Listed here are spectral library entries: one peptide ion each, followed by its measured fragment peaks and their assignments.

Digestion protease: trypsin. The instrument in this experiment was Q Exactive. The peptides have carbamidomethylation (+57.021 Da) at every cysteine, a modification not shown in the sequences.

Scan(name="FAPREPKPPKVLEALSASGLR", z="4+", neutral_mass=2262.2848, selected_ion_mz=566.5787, moz=[157.134,159.076,175.119,191.118,210.025,215.139,219.113,226.155,243.133,286.661,304.679,323.207,345.224,415.228,432.256,462.259,465.780,472.267,477.789,503.293,506.310,511.636,520.969,521.300,549.332,571.856,572.307,573.312,574.833,590.326,601.309,608.351,615.361,624.368,636.376,659.886,664.402,670.900,671.896,680.908,682.402,703.409,706.414,710.422,715.395,716.419,716.930,719.426,728.439,735.440,745.429,766.953,771.944,774.446,780.948,802.463,824.467,826.456,837.491,848.524,872.500,881.012,903.490,1016.574], height=[4,7,9,24,3,4,12,7,4,4,7,7,15,4,55,5,3,4,3,42,3,4,3,4,7,4,5,7,4,100,16,16,7,6,6,4,4,3,14,6,7,17,4,3,7,4,3,15,5,8,7,4,4,12,38,4,5,19,11,3,3,3,7,4], assignment=["","internal SA","y1","a2","","internal LE-CO","b2","internal PK","internal LE","y6-H2O++","","internal PKP","y3","y4-NH3","y4","b8++","","b4","","y5","","","b14+++","b14+++ isotope","","","","a5","b10++","y6","b5","internal PREPK","b11-H2O++","b11++","","","internal PPKVLE","y13++","","b12++","y19+++","y7","","y14-H2O++","","","","y14++","","","b13++","","b14-H2O++","y8","b14++","","","b7","b15++","","b16-NH3++","b16++","y9","y10"])
Match confidence: very strong

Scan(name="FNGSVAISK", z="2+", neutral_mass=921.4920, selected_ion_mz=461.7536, moz=[72.081,84.081,86.097,120.081,129.103,130.087,147.113,165.102,172.072,175.087,216.134,217.097,226.120,234.124,234.145,244.130,245.092,258.146,262.119,287.173,315.166,319.140,323.136,347.229,359.029,361.152,371.137,384.189,389.147,394.174,400.256,410.240,412.182,418.266,428.249,429.209,517.335,604.367,643.379,661.388,740.393,758.405,775.432], height=[3,2,3,100,3,2,4,5,2,2,3,13,1,3,15,2,8,1,8,1,8,1,1,6,3,3,3,1,1,3,1,1,4,8,1,3,6,2,1,17,2,7,9], assignment=["imm. V","imm. K-NH3","imm. L/I","imm. F","y1-H2O","y1-NH3","y1","","internal NG","","y2-H2O","","internal GSV-H2O","a2","y2","internal GSV","b2-NH3","internal SVA","b2","","internal GSVA","b3","","y3","","","","","b4-NH3","","y4-H2O","","","y4","","","y5","y6","y7-H2O","y7","","y8-NH3","y8"])
Match confidence: very strong

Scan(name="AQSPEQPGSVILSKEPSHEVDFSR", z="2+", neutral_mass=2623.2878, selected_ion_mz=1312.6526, moz=[195.015,200.103,210.025,227.103,244.129,287.136,314.137,325.111,331.161,341.183,355.160,409.219,442.193,513.231,524.242,530.260,623.300,624.273,641.284,752.362,802.453,889.419,890.442,964.453,981.474,992.510,1029.009,1031.500,1047.534,1048.031,1056.543,1073.500,1094.562,1161.098,1169.586,1170.085,1202.539,1204.583,1207.635,1213.113,1213.608,1294.682,1295.143,1303.656,1304.145,1330.643,1417.671,1530.753,1534.804,1551.800,1643.845,1644.821,1645.868,1742.934,1743.937,1829.960,1830.907,1872.934,1887.985,1984.027,1985.989,2102.050,2216.091,2217.095], height=[11,8,54,9,8,11,9,14,9,7,40,51,23,7,14,12,17,8,21,12,9,10,7,7,11,47,6,41,6,24,12,100,8,9,38,71,33,11,8,22,49,6,14,27,54,18,43,36,9,29,33,28,8,9,14,7,7,6,12,90,36,7,14,23], assignment=["","b2","","internal PE","internal GSV","b3","internal SPE","","","internal PGSV","internal PEQ","y3","internal QSPE","b5","y4","","","b6-NH3","b6","y6","","y7","","b10-NH3","b10","y18++","","","y19-H2O++","y19-NH3++","y19++","y9","b11","","y21++","y21++ isotope","y10","y22-NH3++","b12","y22++","y22++ isotope","b13","","prec-H2O++","prec-NH3++","y11","y12","y13","b15-NH3","b15","y14","","","y15","y15 isotope","y16","","b18","","y18","","","b21","b21 isotope"])
Match confidence: very strong

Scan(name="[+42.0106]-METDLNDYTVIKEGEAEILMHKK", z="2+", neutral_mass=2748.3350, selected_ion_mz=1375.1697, moz=[266.160,269.105,275.207,284.171,303.099,328.112,343.160,346.123,386.136,397.200,404.147,412.265,501.163,519.174,543.305,559.232,632.257,656.389,688.268,757.371,769.472,843.315,861.326,870.456,898.517,945.010,969.550,1001.492,1002.518,1024.384,1059.546,1107.397,1116.086,1116.587,1125.430,1138.554,1155.614,1206.491,1224.123,1224.624,1225.106,1266.648,1284.657,1302.130,1302.619,1311.133,1311.625,1357.659,1366.163,1366.665,1367.650,1379.731,1412.752,1438.710,1525.835,1594.727,1624.904,1725.950,1889.009,2004.050,2118.088,2119.075,2208.036,2339.075], height=[52,15,29,13,59,24,12,29,18,12,28,79,62,100,48,17,80,41,16,18,27,14,50,21,12,50,27,19,26,20,15,17,31,52,13,23,58,30,14,25,14,24,68,41,88,43,78,13,34,94,24,12,90,93,75,19,34,38,20,13,17,25,12,16], assignment=["internal HK","internal MH","y2","","b2","internal ETD-H2O","internal DLN","internal ETD","b3-H2O","internal MHK","b3","y3","b4-H2O","b4","y4","","b5","y5","","","y6","b7-H2O","b7","","y7","y16++","y8","","y17++","b8","y18++","","y19++","y19++ isotope","b9","","y10","b10-H2O","y21++","y21++ isotope","","y11-H2O","y11","","","","","","prec-H2O++","prec-NH3++","","","y12","","y13","b13","y14","y15","y16","y17","y18","y18 isotope","",""])
Match confidence: very strong